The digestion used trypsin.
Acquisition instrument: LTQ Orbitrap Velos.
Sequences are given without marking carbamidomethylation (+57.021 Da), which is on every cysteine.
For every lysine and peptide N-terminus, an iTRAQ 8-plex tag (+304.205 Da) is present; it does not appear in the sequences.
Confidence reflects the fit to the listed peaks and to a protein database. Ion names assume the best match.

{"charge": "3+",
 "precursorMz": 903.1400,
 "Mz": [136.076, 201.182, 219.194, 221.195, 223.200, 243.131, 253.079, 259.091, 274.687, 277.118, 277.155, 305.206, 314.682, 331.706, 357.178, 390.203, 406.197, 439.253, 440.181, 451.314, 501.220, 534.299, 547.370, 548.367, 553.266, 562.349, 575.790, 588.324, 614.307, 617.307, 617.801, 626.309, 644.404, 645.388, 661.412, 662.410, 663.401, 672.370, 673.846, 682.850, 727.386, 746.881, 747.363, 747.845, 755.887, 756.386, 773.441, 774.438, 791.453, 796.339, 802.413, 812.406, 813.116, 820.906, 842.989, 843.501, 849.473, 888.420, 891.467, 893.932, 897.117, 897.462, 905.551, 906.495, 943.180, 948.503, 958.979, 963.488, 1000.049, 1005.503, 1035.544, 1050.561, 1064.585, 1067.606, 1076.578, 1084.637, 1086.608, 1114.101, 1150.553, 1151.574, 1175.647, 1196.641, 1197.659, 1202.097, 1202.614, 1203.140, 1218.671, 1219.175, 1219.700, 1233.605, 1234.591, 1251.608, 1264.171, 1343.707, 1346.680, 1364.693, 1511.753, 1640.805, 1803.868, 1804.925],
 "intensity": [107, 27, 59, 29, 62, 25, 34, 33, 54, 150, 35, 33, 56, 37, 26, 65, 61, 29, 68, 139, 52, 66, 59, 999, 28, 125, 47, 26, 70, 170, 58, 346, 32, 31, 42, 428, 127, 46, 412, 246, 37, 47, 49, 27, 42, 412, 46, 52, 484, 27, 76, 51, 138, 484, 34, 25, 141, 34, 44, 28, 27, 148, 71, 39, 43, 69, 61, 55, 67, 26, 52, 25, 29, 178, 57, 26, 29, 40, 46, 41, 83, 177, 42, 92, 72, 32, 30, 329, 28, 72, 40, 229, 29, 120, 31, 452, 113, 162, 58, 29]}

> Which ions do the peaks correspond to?
ion	m/z
y1	451.314
y2	548.367
y2++	274.687
y3	662.410
y3++	331.706
y4	791.453
y6	1067.606
y6++	534.299
y7	1196.641
y8	1343.707
b3	562.349
b4	663.401
b5	849.473
b6	906.495
b7	1035.544
b8	1150.553
b9	1251.608
b10	1364.693
b11	1511.753
b12	1640.805
b13	1803.868
y3-H2O	644.404
y4-H2O	773.441
y4-NH3	774.438
y6-NH3	1050.561
b4-H2O	645.388
b9-H2O	1233.605
b10-H2O	1346.680
parent-NH3+++	897.462
internal-LE	243.131
internal-FE	277.118
internal-YL	277.155
internal-LEN	357.178
internal-LFE	390.203
internal-EYL	406.197
internal-FEY	440.181
internal-LFEY	553.266
imm. Y	136.076

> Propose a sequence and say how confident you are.
SGITWGEDTLFEYLENPK [high, 99%]

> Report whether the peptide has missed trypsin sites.
Count: 0.

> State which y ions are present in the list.
y1, y2, y3, y4, y6, y7 and y8.